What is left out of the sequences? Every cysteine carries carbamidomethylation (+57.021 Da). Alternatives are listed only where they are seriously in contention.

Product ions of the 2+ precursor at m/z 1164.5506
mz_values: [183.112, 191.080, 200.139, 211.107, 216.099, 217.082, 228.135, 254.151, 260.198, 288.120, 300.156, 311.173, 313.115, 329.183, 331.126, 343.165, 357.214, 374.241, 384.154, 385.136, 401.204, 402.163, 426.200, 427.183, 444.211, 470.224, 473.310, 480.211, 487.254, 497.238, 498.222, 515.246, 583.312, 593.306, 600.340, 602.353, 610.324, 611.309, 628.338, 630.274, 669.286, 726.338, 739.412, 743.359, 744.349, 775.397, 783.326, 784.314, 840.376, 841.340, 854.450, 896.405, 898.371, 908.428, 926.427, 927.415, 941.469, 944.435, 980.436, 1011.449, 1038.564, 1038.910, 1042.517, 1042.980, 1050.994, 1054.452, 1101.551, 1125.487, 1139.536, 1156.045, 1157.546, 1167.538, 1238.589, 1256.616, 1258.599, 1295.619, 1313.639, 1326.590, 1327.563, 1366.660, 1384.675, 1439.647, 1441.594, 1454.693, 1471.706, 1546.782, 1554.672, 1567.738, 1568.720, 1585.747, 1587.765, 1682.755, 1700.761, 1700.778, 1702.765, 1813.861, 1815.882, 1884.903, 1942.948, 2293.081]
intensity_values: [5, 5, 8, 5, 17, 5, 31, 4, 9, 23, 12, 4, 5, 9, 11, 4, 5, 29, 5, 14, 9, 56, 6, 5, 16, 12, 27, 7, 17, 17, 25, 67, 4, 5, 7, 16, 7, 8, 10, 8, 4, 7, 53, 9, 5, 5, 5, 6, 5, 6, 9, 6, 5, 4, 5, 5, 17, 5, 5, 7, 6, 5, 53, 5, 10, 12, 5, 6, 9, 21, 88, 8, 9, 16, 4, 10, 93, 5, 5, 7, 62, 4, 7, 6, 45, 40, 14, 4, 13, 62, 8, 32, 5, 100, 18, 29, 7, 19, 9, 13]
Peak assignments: y16 = 1700.778, y12 = 1313.639, y10 = 1157.546, b5 = 515.246, y15 = 1585.747, y13 = 1384.675, NTDA internal = 402.163, y9 = 1042.517, y6 = 739.412, y14 = 1471.706, y16-H2O = 1682.755, b2 = 228.135, y17 = 1813.861, y3 = 374.241, y4 = 473.310, b5-NH3 = 498.222, TDA internal = 288.120, p-NH3^2 = 1156.045, y18 = 1884.903, NT internal = 216.099, a5 = 487.254, b5-H2O = 497.238, y8 = 941.469, y11 = 1256.616, b4 = 444.211, y5 = 602.353, y15-NH3 = 1568.720, DAI internal = 300.156, NTD internal = 331.126, b6 = 628.338, y20^2 = 1050.994, y12-H2O = 1295.619, y10-H2O = 1139.536, b7 = 743.359, y2 = 260.198, b3 = 329.183, TDAI internal = 401.204, b6-NH3 = 611.309, a2 = 200.139, y13-H2O = 1366.660, a6 = 600.340, b6-H2O = 610.324, b7-NH3 = 726.338, y14-NH3 = 1454.693, b4-H2O = 426.200, TD internal = 217.082, b9 = 944.435, b9-NH3 = 927.415, b2-NH3 = 211.107, NTD-H2O internal = 313.115, b9-H2O = 926.427, b4-NH3 = 427.183, y3-NH3 = 357.214, b8-NH3 = 840.376, y15-H2O = 1567.738, IDN internal = 343.165, b3-H2O = 311.173
Peptide: INTDAIDNSAGVDTSDHEVNIK
Confidence in the match: very high
Theoretical neutral mass: 2327.0877 Da; Precursor mass error: -0.5 ppm; Bonds covered: 18 of 21; Protein: NAD-specific glutamate dehydrogenase (gdhB2, A0ABY3Z564); Position in protein: 1203-1224; Species: Streptomyces rimosus; Observed mass: 2327.087 Da

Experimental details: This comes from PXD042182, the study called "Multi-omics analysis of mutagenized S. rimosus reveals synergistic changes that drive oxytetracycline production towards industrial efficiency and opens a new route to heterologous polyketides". Sample organism: Streptomyces rimosus subsp. rimosus. Sample details: material: cells. Enzymatic digestion was performed using trypsin. Spectrometer: Q Exactive HF. These are deconvoluted peaks, so an ion of higher charge, the precursor included, can appear at its 1+ m/z.